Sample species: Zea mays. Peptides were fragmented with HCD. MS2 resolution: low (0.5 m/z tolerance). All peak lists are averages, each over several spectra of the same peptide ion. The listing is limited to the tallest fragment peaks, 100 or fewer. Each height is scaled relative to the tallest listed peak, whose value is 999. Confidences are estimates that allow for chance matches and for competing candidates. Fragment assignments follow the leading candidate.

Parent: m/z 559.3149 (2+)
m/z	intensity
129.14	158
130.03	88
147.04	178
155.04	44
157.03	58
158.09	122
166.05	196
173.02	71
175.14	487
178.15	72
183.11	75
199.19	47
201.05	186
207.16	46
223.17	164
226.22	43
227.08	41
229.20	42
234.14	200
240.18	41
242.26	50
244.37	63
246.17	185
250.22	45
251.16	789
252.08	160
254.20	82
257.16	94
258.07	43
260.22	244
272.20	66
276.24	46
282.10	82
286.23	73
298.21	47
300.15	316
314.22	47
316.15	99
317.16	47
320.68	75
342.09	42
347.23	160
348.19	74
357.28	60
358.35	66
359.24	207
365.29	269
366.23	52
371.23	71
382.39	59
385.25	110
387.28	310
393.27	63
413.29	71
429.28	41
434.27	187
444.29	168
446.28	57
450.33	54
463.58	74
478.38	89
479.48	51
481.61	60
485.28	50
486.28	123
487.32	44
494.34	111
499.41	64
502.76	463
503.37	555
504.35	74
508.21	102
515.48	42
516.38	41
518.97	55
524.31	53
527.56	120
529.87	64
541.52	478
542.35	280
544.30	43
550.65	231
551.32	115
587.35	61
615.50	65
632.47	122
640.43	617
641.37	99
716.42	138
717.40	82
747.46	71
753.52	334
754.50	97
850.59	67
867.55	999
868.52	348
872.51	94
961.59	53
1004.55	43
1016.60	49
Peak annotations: y1-NH3 (158.09), y1 (175.14), a2 (223.17), b2 (251.16), y2 (276.24), y3 or b3-H2O (347.23), b3 (365.29), b3 13C (366.23), y4-NH3 (429.28), y8++ (434.27), y4 (446.28), a4 (450.33), b4 (478.38), y5-H2O (485.28), y9++ (502.76), y5 (503.37), y5 13C (504.35), p-H2O++ (550.65), b5 (615.50), y6 (640.43), y6 13C (641.37), y7 (753.52), y8-NH3 (850.59), y8 (867.55), y8 13C (868.52), y9 (1004.55)
Putative peptide: LHNLHGVATR (confidence 99%)
Mods: none
Formula: C48H80N18O13
Monoisotopic mass: 1116.6152 Da
Protein: Ferritin-1, chloroplastic (FER1, P29036)
Organism: Zea mays
Residues whose order the peaks leave open: V7-A8